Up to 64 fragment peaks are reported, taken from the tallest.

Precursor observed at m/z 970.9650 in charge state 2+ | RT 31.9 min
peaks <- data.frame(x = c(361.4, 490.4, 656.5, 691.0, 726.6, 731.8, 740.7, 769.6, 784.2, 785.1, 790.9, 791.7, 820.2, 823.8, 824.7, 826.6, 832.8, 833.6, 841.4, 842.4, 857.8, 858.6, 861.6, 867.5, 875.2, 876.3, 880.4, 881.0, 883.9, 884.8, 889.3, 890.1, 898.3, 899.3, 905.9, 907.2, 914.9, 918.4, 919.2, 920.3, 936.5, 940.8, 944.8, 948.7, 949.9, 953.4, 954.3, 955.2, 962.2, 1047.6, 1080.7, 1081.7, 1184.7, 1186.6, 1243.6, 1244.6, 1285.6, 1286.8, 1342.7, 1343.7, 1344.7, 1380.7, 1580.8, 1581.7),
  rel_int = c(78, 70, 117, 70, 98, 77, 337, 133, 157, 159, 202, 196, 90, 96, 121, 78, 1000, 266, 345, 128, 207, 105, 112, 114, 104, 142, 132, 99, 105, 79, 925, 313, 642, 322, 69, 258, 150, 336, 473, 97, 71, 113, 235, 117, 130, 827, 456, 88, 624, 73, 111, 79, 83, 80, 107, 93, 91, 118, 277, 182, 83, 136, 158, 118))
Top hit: LNFSHGTHE[Carbamidomethyl]YHAETIK [low, 40%]; else LNFSHGTHEYH[Carbamidomethyl]AETIK [very low, 35%]
Same sequence; the site is what is uncertain.
Neutral mass: 1939.915 Da
Labelled peaks under the best match:
* 361.4 = y3+
* 490.4 = y4+
* 656.5 = b6+
* 691.0 = b11++
* 740.7 = y12++
* 790.9 = b13++
* 841.4 = b14++
* 861.6 = y7+
* 876.3 = b8-H2O+
* 898.3 = b15++
* 962.2 = p-H2O++
* 1047.6 = y8+
* 1080.7 = b9+
* 1081.7 = b9+ isotope
* 1184.7 = y9+
* 1243.6 = b10+
* 1244.6 = b10+ isotope
* 1285.6 = y10+
* 1342.7 = y11+
* 1343.7 = y11+ isotope
* 1380.7 = b11+
* 1580.8 = b13+
* 1581.7 = b13+ isotope

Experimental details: This one is from Mus musculus. Recorded for this sample: run type: fraction series; material: brain; extract: whole proteome, in-gel tryptic digest; fraction: 7. Proteolysis was carried out with trypsin. Fragment spectra were generated by CID and measured on LTQ Orbitrap. MS2 resolution: low (0.5 m/z tolerance).